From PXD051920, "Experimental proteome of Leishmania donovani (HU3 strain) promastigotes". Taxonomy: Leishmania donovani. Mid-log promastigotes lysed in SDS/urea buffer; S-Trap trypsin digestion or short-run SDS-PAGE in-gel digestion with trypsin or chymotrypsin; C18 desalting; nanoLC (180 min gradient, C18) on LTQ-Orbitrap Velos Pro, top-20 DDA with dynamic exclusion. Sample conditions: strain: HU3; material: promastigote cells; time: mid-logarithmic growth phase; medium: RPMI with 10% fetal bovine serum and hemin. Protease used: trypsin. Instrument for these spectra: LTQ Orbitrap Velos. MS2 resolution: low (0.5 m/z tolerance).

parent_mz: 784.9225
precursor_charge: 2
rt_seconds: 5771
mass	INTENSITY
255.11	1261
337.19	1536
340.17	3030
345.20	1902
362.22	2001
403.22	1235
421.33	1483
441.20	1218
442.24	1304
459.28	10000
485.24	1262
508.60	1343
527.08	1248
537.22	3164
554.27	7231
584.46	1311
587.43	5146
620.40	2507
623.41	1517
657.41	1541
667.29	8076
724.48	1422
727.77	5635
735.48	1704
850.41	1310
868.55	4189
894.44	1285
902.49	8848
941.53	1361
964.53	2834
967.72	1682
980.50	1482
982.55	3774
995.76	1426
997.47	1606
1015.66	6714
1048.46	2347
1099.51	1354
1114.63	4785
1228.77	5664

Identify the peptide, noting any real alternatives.
1. DPQNVIDSIKPNTK | 0.99

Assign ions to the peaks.
459.28 y4; 902.49 y8; 667.29 b6; 554.27 b5; 1015.66 y9; 1228.77 y11; 727.77 y13^2; 587.43 y5; 1114.63 y10; 982.55 b9; 537.22 b5-NH3; 964.53 b9-H2O; 362.22 y3; 345.20 y3-NH3; 508.60 y9^2; 442.24 y4-NH3; 441.20 y4-H2O

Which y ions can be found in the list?
y3, y4, y5, y8, y9, y10, y11 and y13.

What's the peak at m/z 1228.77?
m/z 1228.77: y11, the last 11 residues (NVIDSIKPNTK), charge 1+.